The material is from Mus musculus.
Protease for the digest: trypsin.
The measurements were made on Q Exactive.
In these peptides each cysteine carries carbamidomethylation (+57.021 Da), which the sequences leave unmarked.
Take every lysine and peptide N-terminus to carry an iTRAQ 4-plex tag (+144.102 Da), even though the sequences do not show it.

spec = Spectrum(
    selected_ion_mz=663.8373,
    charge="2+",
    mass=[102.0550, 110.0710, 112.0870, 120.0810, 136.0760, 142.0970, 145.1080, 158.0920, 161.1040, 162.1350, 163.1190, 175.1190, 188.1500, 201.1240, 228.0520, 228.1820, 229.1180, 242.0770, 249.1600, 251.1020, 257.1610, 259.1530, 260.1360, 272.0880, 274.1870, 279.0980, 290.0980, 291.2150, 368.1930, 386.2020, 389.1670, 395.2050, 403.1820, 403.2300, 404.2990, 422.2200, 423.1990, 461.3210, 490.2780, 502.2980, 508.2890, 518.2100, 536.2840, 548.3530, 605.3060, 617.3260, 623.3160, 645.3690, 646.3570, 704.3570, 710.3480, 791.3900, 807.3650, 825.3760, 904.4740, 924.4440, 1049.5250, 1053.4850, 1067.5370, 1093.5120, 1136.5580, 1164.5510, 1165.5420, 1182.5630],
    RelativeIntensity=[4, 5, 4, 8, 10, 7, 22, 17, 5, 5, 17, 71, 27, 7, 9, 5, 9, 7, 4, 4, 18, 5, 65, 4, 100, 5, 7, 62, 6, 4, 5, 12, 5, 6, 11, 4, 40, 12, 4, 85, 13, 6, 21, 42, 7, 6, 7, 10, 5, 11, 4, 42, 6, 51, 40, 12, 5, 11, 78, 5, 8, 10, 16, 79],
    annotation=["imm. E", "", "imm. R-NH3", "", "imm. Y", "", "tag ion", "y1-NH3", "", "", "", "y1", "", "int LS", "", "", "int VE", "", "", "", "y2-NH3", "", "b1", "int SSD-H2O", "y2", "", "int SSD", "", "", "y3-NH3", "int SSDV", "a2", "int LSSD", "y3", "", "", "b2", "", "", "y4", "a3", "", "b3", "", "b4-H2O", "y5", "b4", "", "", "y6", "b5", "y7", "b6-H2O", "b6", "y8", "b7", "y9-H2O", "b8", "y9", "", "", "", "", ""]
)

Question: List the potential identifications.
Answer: N[+0.9840]YLSSDVEVR
How sure: secure

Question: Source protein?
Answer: Glycerol-3-phosphate dehydrogenase, mitochondrial (Gpd2, Q64521), residues 381 to 390.

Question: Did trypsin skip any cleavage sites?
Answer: No missed sites.

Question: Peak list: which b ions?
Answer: b1, b2, b3, b4, b5, b6, b7 and b8.